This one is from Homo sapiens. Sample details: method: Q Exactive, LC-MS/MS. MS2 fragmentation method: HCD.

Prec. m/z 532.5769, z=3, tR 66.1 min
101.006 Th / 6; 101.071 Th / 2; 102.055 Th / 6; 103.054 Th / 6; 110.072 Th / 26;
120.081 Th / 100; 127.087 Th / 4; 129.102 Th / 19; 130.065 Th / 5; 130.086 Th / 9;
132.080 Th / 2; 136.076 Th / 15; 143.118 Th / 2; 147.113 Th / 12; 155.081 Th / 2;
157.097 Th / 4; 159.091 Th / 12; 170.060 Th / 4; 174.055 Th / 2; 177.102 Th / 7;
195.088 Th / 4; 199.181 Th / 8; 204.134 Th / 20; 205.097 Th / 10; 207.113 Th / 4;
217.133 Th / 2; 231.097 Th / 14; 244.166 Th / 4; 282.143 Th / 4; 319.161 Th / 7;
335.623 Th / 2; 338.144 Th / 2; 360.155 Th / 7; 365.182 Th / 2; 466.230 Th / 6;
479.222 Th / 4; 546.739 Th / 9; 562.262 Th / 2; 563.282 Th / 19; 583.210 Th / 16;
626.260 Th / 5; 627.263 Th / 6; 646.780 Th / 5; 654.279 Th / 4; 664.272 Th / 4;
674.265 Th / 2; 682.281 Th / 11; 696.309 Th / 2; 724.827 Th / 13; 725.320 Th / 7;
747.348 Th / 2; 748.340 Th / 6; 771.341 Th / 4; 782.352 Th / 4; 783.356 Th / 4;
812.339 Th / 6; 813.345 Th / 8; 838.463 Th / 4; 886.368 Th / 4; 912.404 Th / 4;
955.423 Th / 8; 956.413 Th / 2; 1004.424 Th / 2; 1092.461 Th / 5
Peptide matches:
  FGVAEHGDGYPFDGK | near certain
Precursor error: +2.3 ppm; Bond coverage: 11 of 14; From protein: Matrix metalloproteinase-9 (MMP9, P14780); Residues: 170-184; Organism: Homo sapiens; Observed mass: 1594.709 Da
Fragment ions: {"Imm-E": 102.055, "Imm-H": 110.072, "Imm-F": 120.081, "y1-H2O": 129.102, "y1-NH3": 130.086, "Imm-Y": 136.076, "y1": 147.113, "int GV": 157.097, "a2": 177.102, "int HG": 195.088, "y2": 204.134, "b2": 205.097, "y5^2": 282.143, "y3": 319.161, "int AEH": 338.144, "int PFD": 360.155, "y4": 466.230, "y10^2": 546.739, "y5": 563.282, "y12^2": 646.780, "y13^2": 696.309, "y14^2": 724.827, "y7": 783.356, "b8": 813.345, "y9": 955.423, "y10": 1092.461}